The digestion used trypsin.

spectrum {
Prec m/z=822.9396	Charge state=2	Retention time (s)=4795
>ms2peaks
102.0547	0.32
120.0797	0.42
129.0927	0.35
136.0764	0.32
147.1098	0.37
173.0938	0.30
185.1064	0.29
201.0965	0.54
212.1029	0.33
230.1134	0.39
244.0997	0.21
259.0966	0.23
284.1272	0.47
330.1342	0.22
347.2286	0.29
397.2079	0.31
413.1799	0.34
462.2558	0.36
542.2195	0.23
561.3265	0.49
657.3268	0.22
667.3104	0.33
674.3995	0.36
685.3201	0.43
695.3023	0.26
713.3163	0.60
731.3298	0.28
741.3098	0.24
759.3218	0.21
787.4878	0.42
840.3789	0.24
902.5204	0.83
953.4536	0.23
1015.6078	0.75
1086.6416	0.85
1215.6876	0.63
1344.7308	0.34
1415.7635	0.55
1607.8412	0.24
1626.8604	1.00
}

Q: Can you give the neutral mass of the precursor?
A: 1643.865 Da, from (m/z − 1.00728) × 2.

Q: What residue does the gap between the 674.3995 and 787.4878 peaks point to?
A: The spacing comes out at 113.0883. That corresponds to leucine or isoleucine (L/I), residue mass 113.0841.

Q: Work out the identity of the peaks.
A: y3 = 347.2286, y4 = 462.2558, y5 = 561.3265, y6 = 674.3995, y7 = 787.4878, y8 = 902.5204, y9 = 1015.6078, y10 = 1086.6416, y11 = 1215.6876, y12 = 1344.7308, y13 = 1415.7635, b2 = 230.1134, b2-H2O = 212.1029, b3-NH3 = 284.1272, b8-H2O = 840.3789, b9-H2O = 953.4536, TA internal = 173.0938, imm E = 102.0547

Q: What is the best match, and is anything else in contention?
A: QTAEEALDLIVDSIK 0.99

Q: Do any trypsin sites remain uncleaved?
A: None.

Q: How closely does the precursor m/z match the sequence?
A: The computed m/z is 822.9382; the error is therefore +1.7 ppm.